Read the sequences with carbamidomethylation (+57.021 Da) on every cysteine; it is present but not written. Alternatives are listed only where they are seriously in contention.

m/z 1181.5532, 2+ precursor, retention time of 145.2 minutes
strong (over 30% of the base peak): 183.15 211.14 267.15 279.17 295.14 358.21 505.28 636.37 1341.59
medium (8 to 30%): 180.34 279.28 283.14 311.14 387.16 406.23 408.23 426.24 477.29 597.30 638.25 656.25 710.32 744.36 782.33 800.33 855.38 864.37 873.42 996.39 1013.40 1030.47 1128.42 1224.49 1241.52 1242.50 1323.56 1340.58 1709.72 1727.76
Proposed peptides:
- FYTEDGNWDLVGNNTPIFFI (confidence 0.90)
Modifications: none | Formula: C112H152N24O33 | Precursor mass error: -1.5 ppm | Explained intensity: 54% | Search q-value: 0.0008 | Peptide ends: one end was not made by the enzyme | Order not shown by the fragments: F1-Y2, T3-D5, G6-W8, G12-T15, P16-I17, F19-I20
Annotation: y2 (279.17) | y3 (426.24) | y5 (636.37) | b2 (311.14) | b5 (656.25) | b8 (1013.40) | b9 (1128.42) | b10 (1241.52) | b11 (1340.58) | y3-H2O (408.23) | b5-H2O (638.25) | b8-NH3 (996.39) | b10-NH3 (1224.49) | b11-NH3 (1323.56) | b15-NH3 (1709.72) | a2 (283.14) | internal PIF (358.21) | internal GNNT (387.16) | internal PIFF (505.28) | b11 isotope (1341.59)

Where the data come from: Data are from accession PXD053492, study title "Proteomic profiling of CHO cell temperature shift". Species of origin: Cricetulus griseus. Digestion of the proteins employed trypsin. For these measurements the instrument was Orbitrap Eclipse and fragmentation was done by HCD.